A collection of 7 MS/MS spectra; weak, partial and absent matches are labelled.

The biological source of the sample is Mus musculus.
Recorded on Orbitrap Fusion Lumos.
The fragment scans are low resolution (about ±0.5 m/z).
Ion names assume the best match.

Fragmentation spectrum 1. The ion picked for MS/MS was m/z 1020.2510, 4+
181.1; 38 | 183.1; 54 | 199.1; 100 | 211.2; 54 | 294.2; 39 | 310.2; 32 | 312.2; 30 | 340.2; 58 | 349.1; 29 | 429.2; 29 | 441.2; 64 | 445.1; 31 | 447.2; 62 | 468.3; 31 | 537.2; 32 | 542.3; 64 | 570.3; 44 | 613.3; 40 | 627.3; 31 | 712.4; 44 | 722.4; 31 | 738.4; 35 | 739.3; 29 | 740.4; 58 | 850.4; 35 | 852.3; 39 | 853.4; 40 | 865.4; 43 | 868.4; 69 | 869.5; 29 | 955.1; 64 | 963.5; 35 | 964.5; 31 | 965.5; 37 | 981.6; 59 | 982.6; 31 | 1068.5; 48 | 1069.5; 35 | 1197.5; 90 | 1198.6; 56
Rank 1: unassigned

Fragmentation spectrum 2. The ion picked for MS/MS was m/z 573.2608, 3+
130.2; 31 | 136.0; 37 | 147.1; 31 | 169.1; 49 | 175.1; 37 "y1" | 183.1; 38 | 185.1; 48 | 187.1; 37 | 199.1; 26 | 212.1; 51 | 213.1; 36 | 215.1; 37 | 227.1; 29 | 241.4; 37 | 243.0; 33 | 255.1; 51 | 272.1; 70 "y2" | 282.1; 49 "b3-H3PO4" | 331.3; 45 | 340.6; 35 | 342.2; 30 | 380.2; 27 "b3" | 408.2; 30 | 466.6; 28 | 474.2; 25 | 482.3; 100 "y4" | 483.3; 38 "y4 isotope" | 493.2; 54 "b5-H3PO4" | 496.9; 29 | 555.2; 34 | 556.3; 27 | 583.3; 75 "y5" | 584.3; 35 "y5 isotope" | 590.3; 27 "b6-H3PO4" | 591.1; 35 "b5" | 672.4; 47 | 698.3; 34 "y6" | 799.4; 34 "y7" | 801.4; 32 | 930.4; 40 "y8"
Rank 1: S[+79.9663]PDPNPVMTDTPIPR picked at isotope +1
Confidence: 0.95
Formula: C70H114N19O27PS
Calculated monoisotopic mass: 1715.7590 Da
From protein: Neogenin (Neo1, P97798)
Species: Mus musculus

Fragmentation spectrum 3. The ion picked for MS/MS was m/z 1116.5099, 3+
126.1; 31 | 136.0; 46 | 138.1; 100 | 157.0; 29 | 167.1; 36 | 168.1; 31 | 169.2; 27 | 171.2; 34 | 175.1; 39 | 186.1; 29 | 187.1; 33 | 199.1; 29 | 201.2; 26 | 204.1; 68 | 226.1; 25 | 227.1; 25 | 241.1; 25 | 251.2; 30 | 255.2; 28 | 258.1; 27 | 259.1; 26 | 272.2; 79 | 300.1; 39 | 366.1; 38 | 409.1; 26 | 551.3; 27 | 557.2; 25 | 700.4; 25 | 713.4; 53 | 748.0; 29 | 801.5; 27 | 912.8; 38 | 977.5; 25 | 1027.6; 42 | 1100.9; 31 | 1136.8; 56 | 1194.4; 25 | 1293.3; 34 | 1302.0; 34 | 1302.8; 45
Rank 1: unassigned

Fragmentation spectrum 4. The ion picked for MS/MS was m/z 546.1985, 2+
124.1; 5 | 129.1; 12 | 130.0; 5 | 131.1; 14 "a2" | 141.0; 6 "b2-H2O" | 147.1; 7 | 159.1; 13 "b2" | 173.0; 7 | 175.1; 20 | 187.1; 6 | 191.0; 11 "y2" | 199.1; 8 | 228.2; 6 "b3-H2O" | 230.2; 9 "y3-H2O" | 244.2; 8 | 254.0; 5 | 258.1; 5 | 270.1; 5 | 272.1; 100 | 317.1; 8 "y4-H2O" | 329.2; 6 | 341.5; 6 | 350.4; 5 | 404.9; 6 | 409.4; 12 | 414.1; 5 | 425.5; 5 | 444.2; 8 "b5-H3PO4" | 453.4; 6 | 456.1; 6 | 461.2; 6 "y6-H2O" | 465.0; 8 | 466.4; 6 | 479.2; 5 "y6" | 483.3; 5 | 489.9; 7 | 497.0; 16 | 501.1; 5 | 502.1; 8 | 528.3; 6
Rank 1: SASES[+79.9663]AGSSGTA
Confidence: 0.35
Other contenders: SASESAGSS[+79.9663]GTA (confidence 0.20); SASESAGS[+79.9663]SGTA (confidence 0.15); SAS[+79.9663]ESAGSSGTA (confidence 0.10)

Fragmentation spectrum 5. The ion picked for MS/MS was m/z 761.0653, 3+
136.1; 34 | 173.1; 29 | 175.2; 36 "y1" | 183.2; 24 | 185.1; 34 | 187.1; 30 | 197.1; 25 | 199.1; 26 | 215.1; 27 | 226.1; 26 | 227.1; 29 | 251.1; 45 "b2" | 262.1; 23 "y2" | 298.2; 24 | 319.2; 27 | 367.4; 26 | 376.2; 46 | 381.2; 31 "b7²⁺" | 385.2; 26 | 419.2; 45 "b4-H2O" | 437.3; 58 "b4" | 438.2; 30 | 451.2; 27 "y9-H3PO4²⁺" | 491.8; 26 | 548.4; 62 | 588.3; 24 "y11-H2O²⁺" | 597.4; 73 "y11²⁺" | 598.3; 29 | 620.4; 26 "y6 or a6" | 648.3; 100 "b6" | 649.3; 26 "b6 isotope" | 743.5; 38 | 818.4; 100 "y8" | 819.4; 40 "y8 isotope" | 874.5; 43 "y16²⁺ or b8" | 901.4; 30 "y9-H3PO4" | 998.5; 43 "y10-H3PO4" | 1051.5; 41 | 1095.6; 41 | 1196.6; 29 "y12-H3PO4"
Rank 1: HLSVPNIIITPPT[+79.9663]PTGMGLSR
Confidence: 0.95
Formula: C98H166N27O31PS
Calculated monoisotopic mass: 2280.1701 Da
From protein: Uncharacterized protein C16orf74 homolog (Q8K1L6)
Species: Mus musculus

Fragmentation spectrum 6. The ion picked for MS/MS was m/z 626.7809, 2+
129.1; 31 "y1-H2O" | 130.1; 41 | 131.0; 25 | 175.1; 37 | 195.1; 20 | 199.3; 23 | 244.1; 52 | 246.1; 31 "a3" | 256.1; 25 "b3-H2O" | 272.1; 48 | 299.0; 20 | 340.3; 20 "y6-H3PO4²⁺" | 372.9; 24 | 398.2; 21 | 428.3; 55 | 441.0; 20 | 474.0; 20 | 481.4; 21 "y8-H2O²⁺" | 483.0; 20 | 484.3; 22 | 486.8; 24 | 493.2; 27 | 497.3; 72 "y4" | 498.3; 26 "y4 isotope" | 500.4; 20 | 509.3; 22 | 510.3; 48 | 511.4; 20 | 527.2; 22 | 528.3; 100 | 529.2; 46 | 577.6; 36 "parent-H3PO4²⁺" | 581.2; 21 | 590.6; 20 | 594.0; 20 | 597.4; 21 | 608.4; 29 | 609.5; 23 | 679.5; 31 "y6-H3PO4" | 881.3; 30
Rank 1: ASDSDLS[+79.9663]PPRK
Confidence: 0.99
Formula: C48H82N15O22P
Calculated monoisotopic mass: 1251.5496 Da
From protein: BUD13 homolog (Bud13, Q8R149)
Species: Mus musculus

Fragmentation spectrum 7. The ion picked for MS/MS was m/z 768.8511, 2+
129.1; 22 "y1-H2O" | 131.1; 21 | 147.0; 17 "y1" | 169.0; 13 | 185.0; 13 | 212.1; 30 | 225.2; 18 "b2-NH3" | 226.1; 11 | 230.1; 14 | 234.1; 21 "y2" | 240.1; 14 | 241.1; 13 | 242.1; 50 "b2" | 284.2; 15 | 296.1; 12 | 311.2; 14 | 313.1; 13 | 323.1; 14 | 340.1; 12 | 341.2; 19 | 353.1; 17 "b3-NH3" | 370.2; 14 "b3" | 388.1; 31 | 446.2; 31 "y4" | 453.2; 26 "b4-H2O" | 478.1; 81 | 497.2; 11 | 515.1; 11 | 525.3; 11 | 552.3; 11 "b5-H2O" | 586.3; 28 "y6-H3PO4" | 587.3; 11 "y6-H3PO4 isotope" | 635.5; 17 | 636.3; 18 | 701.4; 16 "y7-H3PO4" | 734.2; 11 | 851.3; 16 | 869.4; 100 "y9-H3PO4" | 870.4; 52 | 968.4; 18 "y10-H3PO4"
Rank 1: LQQTVPADAS[+79.9663]PDSK
Confidence: 0.99
Formula: C61H102N17O27P
Calculated monoisotopic mass: 1535.6869 Da
From protein: E3 ubiquitin-protein ligase Topors (Topors, Q80Z37)
Species: Mus musculus